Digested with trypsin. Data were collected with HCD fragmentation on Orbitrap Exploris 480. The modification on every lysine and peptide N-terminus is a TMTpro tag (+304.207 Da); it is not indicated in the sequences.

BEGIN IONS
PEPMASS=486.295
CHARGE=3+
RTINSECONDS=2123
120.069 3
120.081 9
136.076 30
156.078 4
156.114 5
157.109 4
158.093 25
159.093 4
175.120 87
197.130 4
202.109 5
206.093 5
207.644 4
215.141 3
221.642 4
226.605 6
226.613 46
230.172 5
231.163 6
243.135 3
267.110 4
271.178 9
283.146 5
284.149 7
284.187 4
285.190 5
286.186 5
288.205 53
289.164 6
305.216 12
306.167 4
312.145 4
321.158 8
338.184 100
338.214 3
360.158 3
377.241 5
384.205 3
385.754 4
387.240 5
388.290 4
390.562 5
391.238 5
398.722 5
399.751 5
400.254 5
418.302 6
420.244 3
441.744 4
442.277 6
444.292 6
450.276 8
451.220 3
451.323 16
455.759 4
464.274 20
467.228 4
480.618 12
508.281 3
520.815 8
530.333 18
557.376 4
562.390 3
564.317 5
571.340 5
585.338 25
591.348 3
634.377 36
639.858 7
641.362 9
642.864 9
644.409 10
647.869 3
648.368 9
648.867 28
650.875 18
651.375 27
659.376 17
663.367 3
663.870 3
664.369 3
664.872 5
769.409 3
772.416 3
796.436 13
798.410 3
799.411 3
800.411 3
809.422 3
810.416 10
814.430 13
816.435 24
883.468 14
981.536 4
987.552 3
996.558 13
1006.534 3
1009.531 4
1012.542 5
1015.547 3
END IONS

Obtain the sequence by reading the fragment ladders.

The precursor ion (m/z 486.295, charge 3+) has a neutral mass of 1455.863 Da.

For the y series, read from the C-terminus and start from water plus a proton (19.018):
y1 175.120: +156.102 = R
y2 288.205: +113.085 = L/I
y4 530.333: +242.128 = a gap consistent with E + L/I
y5 659.376: +129.043 = E
y6 796.436: +137.060 = H
y7 883.468: +87.032 = S
y8 996.558: +113.090 = L/I
Beyond the last y ion, up to the whole peptide (MH+): 460.31 = R with the terminal +304.21

Sequence with mass gaps: RLSHE{242.128}LR. L = Leu or Ile.

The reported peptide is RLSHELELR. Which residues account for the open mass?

242.128: LE, 242.127 by calculation
The whole peptide comes to 1455.848 Da, against 1455.863 measured.

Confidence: 0.99
Interpreted peaks:
  175.120 y1
  288.205 y2
  530.333 y4
  659.376 y5
  796.436 y6
  398.722 y6^2
  883.468 y7
  996.558 y8
  231.163 b1^2
  399.751 b4^2
  464.274 b5^2
  520.815 b6^2
  585.338 b7^2
  157.109 y1-H2O
  158.093 y1-NH3
  271.178 y2-NH3
  641.362 y5-H2O
  557.376 b2-NH3
  644.409 b3-NH3
  391.238 b4-NH3^2
  455.759 b5-NH3^2
  480.618 precursor-NH3^3
  338.184 internal LSH
  467.228 internal LSHE
  305.216 whole tag
  400.254 b4^2 M+1